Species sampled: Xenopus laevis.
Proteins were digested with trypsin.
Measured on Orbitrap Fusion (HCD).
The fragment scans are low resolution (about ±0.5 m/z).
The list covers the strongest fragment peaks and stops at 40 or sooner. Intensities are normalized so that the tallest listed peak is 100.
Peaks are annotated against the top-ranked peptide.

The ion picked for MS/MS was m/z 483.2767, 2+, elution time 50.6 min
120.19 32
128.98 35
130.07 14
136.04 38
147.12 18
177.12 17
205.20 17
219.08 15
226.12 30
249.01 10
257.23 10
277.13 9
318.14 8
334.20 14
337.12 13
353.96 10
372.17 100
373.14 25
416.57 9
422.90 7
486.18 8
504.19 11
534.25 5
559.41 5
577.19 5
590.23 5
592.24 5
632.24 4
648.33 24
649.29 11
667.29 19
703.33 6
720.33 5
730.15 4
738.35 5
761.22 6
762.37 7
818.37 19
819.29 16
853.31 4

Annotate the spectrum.
147.12 = y_1 +K, 372.17 = y_3 +PQ, 648.33 = y_5 +YL, 818.37 = y_7 +GI, 205.20 = b_2 +FG, 318.14 = b_3 +I, 128.98 = y_1-H2O, 177.12 = a_2, 136.04 = imm. Y, 373.14 = y_3 iso1, 649.29 = y_5 iso1

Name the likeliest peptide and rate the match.
- FGIYLPQK | 0.95

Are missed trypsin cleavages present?
None present.